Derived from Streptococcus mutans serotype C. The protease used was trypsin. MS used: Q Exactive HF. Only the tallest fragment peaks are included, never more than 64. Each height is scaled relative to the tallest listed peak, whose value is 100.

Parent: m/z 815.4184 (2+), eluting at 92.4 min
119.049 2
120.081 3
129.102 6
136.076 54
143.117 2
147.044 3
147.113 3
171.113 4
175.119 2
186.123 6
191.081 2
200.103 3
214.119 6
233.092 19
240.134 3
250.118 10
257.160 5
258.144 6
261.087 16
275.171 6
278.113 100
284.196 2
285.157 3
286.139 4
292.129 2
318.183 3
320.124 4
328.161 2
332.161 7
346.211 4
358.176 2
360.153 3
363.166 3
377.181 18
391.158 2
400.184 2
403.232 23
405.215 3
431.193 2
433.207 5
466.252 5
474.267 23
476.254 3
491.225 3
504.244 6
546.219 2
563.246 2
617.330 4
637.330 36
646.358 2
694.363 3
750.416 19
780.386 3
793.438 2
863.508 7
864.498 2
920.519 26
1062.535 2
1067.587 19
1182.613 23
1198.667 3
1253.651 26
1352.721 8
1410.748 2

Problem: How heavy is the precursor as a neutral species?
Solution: 1628.822 Da, i.e. (m/z − 1.00728) × 2.

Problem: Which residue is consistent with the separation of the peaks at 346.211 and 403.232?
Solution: That is a gap of 57.021, so it matches glycine (G) (residue mass 57.021).

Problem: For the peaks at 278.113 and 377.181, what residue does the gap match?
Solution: That is a gap of 99.068, so it matches valine (V) (residue mass 99.068).

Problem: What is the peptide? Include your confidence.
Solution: YNVADFGLIYAGAQK (very high, 99%)

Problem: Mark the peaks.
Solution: 120.081 = imm F; 129.102 = y1-H2O; 136.076 = imm Y; 143.117 = internal-VA-CO; 147.113 = y1; 171.113 = internal-VA; 186.123 = internal-NV-CO; 200.103 = internal-AQ; 214.119 = internal-NV; 250.118 = a2; 257.160 = y2-H2O; 258.144 = y2-NH3; 261.087 = b2-NH3; 275.171 = y2; 278.113 = b2; 284.196 = internal-GLI; 285.157 = internal-NVA; 286.139 = internal-VAD; 292.129 = internal-YAG; 318.183 = internal-FGL; 320.124 = internal-DFG; 328.161 = internal-AGAQ; 346.211 = y3; 360.153 = b3-NH3; 363.166 = internal-YAGA; 377.181 = b3; 391.158 = internal-ADFG; 400.184 = internal-NVAD; 403.232 = y4; 405.215 = internal-IYAG; 431.193 = b4-NH3; 433.207 = internal-VADF; 474.267 = y5; 546.219 = b5-NH3; 563.246 = b5; 637.330 = y6; 750.416 = y7; 920.519 = y9; 1067.587 = y10; 1182.613 = y11; 1253.651 = y12; 1352.721 = y13

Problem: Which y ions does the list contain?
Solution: y1, y2, y3, y4, y5, y6, y7, y9, y10, y11, y12 and y13.

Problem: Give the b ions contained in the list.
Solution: b2, b3 and b5.